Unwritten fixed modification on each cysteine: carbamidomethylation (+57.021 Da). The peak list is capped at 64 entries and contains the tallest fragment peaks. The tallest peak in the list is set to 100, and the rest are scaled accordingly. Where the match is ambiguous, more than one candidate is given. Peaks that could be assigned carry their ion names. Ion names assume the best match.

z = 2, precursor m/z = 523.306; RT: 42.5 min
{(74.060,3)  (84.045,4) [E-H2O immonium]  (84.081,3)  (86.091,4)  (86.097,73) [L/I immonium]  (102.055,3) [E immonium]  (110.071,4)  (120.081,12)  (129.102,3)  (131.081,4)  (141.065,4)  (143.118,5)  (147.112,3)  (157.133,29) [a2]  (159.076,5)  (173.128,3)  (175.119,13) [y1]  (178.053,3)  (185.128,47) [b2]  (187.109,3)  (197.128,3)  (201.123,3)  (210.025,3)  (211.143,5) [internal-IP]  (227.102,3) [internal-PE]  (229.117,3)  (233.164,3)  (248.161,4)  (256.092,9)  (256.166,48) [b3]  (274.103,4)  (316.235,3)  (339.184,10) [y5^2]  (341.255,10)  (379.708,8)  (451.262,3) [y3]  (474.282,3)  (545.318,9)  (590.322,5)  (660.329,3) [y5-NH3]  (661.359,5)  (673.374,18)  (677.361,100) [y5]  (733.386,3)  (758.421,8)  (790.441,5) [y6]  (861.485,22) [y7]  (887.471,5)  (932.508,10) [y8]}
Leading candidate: LAAIPEYLR
Certainty: confident
Alternative assignments: nothing close
Mods: none
Elemental formula: C49H80N12O13
Calculated mass: 1044.5968 Da
Matched intensity: 69%
Cleavages seen: 6 of 8
Measured neutral mass: 1044.597 Da
Order taken from the database: P5-E6, Y7-L8
Another precursor seems to contribute: GTDVQAWIR [z=2] - 159.08: b2; 274.10: b3; 474.28: y3; 545.32: y4; 673.37: y5; 887.47: y7

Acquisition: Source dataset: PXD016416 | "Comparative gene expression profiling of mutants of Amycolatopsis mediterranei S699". The sample is from Amycolatopsis mediterranei S699. Recorded for this sample: material: cells. Digest: trypsin. Acquired on Q Exactive.